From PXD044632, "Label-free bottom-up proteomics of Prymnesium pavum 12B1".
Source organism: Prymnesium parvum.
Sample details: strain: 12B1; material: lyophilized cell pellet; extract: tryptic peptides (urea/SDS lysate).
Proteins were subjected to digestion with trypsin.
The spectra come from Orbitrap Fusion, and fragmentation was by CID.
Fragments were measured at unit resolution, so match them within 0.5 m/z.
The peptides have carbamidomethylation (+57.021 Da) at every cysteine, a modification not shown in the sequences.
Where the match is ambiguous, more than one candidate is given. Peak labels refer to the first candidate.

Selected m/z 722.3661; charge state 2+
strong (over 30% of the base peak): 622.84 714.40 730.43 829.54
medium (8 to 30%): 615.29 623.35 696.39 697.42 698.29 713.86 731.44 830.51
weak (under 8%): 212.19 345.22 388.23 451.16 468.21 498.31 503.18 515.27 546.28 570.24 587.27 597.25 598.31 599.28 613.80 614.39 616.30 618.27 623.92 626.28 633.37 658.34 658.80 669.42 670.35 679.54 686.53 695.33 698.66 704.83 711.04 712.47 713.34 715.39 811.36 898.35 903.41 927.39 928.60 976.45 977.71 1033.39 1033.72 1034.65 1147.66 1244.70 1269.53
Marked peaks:
345.22 → y3 +AVR
633.37 → y7
730.43 → y8 +P
829.54 → y9 +V
976.45 → y10 +F
1033.72 → y11 +G
622.84 → y13²⁺ +PN
658.34 → y14²⁺ +A
615.29 → b7
714.40 → b8 +V
712.47 → y8-H2O
613.80 → y13-H2O²⁺
451.16 → b6-NH3
598.31 → b7-NH3
696.39 → b8-H2O
697.42 → b8-NH3
599.28 → b7-NH3 13C
698.29 → b8-NH3 13C
715.39 → b8 13C
731.44 → y8 13C
830.51 → y9 13C
Match: AGAPNGFVPSGGSAVR
Reliability: firm
Modified residues: none | Molecular formula: C62H98N20O20 | Bonds covered: 8 of 15 | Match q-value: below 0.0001 | Residues whose order the peaks leave open: A1-G2, P4-N5, S10-S13, A14-R16